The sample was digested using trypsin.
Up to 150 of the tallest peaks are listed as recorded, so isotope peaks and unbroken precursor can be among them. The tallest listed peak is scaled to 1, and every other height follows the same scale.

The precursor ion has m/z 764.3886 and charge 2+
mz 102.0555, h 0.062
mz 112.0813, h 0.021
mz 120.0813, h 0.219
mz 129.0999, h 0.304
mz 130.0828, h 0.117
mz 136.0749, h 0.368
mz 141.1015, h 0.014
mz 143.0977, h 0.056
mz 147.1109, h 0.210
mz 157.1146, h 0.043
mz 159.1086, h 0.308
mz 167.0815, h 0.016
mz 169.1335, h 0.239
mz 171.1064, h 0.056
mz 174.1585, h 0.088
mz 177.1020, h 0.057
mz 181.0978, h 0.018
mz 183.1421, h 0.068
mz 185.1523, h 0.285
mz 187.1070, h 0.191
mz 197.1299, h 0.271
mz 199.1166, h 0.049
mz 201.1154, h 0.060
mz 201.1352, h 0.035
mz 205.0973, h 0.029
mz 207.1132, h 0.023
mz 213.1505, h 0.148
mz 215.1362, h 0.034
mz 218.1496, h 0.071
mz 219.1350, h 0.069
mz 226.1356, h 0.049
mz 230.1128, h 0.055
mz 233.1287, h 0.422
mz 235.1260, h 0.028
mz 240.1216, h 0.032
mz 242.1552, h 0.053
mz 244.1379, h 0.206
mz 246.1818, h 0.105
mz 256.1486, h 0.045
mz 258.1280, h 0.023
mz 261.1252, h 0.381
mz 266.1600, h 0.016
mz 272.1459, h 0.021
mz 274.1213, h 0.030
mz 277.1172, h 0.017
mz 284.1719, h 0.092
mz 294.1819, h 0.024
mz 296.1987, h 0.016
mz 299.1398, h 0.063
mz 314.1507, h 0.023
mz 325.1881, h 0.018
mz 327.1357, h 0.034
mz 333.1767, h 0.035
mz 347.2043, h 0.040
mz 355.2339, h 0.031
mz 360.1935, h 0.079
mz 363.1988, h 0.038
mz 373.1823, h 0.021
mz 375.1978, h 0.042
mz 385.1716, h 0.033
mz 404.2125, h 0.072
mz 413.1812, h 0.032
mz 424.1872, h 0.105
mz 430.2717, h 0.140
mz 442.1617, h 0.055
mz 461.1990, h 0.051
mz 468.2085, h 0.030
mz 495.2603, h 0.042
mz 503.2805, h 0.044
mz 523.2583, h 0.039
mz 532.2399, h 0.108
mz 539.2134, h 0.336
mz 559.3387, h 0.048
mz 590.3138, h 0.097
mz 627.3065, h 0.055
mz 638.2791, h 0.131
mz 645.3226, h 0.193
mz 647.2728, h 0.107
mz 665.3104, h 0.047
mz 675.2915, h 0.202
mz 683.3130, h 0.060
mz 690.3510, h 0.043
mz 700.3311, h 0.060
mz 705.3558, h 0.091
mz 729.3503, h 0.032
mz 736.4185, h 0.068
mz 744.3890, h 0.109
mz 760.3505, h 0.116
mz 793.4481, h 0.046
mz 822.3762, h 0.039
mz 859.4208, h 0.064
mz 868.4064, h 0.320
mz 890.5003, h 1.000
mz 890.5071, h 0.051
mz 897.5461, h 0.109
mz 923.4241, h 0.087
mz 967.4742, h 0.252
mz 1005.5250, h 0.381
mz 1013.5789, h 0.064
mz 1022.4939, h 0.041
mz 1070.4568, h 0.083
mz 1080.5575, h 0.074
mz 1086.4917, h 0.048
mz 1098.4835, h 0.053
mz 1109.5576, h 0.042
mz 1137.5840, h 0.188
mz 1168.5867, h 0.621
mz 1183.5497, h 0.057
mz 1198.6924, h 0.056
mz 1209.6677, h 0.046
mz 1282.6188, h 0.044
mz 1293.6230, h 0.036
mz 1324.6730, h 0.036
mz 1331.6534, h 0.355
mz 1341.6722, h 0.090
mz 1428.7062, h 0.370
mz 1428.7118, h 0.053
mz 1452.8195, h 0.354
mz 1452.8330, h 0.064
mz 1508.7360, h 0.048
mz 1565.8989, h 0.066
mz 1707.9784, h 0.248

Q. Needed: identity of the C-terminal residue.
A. Lysine, symbol K.

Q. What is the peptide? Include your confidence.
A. VPYYDPSFEALVK, 0.99

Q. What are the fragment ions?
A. imm. E (102.0555), imm. F (120.0813), imm. Y (136.0749), y1 (147.1109), a2 (169.1335), b2 (197.1299), y2 (246.1818), b3 (360.1935), int(PYY) (424.1872), int(YYD) (442.1617), a4 (495.2603), b4 (523.2583), int(PSFEA) (532.2399), int(PYYD) (539.2134), y5 (559.3387), b5 (638.2791), int(PSFEAL) (645.3226), y7 (793.4481), b7 (822.3762), y8 (890.5003), y9 (1005.5250), b9 (1098.4835), y10 (1168.5867), b11 (1282.6188), y11 (1331.6534), y12 (1428.7062)

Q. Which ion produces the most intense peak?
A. m/z 890.5003 is labelled y8, which refers to the last 8 residues (PSFEALVK), charge 1+.

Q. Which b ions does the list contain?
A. b2, b3, b4, b5, b7, b9 and b11.